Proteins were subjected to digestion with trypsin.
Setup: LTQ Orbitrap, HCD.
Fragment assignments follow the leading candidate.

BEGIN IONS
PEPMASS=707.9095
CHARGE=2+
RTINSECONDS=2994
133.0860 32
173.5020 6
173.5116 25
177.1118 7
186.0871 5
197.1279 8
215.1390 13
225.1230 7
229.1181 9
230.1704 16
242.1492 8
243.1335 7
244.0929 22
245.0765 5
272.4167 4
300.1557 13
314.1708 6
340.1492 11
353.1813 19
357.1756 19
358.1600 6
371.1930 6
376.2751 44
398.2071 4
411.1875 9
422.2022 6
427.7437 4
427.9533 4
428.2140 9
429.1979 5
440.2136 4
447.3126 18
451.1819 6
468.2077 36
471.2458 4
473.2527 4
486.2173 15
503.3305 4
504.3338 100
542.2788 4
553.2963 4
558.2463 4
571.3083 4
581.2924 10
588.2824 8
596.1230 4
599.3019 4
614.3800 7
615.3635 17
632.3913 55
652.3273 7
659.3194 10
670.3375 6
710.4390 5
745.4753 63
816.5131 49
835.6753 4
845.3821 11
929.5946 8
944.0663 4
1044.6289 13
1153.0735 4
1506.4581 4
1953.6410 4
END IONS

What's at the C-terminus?
K (lysine).

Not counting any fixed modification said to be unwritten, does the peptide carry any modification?
Yes, namely a TMT 6/10/11-plex tag on K11.

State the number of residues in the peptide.
Its length is 11 residues.

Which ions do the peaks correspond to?
376.28 y1; 447.31 y2; 504.33 y3; 632.39 y4; 745.48 y5; 816.51 y6; 929.59 y7; 1044.63 y8; 243.13 b2; 371.19 b3; 486.22 b4; 599.30 b5; 670.34 b6; 614.38 y4-H2O; 615.36 y4-NH3; 225.12 b2-H2O; 353.18 b3-H2O; 468.21 b4-H2O; 581.29 b5-H2O; 652.33 b6-H2O; 215.14 a2; 571.31 a5; 186.09 int. QG; 229.12 int. DL; 242.15 int. LQ; 244.09 int. QD; 300.16 int. DLA; 357.18 int. LQD; 428.21 int. QDLA; 230.17 intact tag

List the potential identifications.
ELQDLALQGAK(tmt), probability 99%

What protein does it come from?
Chromogranin-A (CHGA, P10645), residues 78 to 88.

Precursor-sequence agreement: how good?
The error is +1.0 ppm, given a calculated m/z of 707.9088.

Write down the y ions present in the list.
y1, y2, y3, y4, y5, y6, y7 and y8.